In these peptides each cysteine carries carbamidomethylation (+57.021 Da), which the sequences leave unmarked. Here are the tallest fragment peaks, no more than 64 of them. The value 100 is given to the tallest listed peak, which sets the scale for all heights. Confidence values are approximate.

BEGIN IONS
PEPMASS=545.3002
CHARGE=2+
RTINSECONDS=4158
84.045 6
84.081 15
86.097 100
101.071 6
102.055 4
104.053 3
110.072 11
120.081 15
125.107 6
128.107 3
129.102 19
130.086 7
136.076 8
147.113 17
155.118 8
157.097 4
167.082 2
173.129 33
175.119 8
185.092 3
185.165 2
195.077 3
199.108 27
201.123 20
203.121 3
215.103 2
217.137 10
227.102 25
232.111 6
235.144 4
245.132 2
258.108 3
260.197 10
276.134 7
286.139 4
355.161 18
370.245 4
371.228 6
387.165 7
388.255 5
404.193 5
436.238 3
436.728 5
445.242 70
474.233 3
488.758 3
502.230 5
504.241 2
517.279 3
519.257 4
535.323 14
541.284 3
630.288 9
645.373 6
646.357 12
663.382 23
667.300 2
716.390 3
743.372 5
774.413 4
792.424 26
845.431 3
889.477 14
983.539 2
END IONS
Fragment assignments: 84.045: imm. E-H2O, 84.081: imm. K-NH3, 86.097: imm. L/I, 101.071: imm. Q, 102.055: imm. E, 120.081: imm. F, 129.102: y1-H2O, 130.086: y1-NH3, 147.113: y1, 157.097: int(SP-CO), 167.082: int(SP-H2O), 173.129: a2, 185.092: int(SP), 199.108: int(PE-CO), 201.123: b2, 227.102: int(PE), 258.108: int(EQ), 260.197: y2, 276.134: int(QF), 355.161: int(PEQ), 370.245: y3-H2O, 371.228: y3-NH3, 388.255: y3, 404.193: int(QFQ), 436.238: y7-H2O²⁺, 436.728: y7-NH3²⁺, 445.242: y7²⁺, 488.758: y8²⁺, 502.230: int(PEQF), 517.279: int(QFQL), 535.323: y4, 630.288: int(PEQFQ), 646.357: y5-NH3, 663.382: y5, 743.372: int(PEQFQL), 774.413: y6-H2O, 792.424: y6, 889.477: y7
ID: LSPEQFQLK
Confidence: 0.99
Modifications: none | Error: -0.7 ppm | Explained intensity: 83% | Bond coverage: 8 of 8 | Measured neutral mass: 1088.586 Da | Order not fixed by the main ion series: none

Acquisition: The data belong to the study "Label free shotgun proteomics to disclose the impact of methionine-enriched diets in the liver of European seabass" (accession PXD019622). The sample originates from Dicentrarchus labrax. Sample details: material: liver; time: 85 days of feeding. Protein digestion was performed with trypsin. Measurements were performed with Q Exactive as the instrument.